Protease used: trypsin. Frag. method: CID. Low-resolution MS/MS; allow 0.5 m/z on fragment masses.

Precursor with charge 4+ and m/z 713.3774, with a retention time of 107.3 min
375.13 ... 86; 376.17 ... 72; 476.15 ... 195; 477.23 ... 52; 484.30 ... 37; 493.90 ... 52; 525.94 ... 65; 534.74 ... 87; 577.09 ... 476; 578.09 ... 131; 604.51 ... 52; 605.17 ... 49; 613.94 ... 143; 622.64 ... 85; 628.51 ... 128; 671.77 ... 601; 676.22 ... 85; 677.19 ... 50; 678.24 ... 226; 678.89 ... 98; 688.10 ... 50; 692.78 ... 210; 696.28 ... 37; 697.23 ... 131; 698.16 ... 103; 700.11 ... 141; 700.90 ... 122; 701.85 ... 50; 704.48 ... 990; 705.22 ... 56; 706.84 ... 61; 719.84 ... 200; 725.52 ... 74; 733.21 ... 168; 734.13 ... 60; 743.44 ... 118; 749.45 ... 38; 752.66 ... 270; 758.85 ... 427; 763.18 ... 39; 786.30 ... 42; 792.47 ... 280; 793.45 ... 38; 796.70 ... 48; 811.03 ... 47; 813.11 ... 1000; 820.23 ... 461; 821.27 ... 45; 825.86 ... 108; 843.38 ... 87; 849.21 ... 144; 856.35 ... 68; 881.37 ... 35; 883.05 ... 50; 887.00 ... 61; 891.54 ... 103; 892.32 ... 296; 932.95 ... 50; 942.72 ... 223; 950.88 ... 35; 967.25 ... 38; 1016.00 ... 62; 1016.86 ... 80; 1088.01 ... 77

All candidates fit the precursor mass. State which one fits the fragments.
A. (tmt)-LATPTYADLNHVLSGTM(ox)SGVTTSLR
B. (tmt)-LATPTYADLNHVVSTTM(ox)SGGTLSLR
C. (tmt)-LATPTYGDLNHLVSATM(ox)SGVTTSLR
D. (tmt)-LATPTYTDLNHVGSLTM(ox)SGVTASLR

C
Matched b and y ions by option: 15 for A, 5 for B, 20 for C and 3 for D.

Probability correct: 0.99
Explained peaks: 375.13 (y3+), 476.15 (y4+), 477.23 (y4+ M+1), 534.74 (y10++), 577.09 (y5+), 578.09 (y5+ M+1), 613.94 (y12++), 676.22 (y6+), 719.84 (y14++), 733.21 (y7+), 734.13 (y7+ M+1), 763.18 (b12++), 813.11 (b13++ or y23+++), 820.23 (y8+), 821.27 (y8+ M+1), 856.35 (b14++), 892.32 (b15++), 942.72 (b16++), 967.25 (y9+), 1016.00 (b17++), 1088.01 (b19++)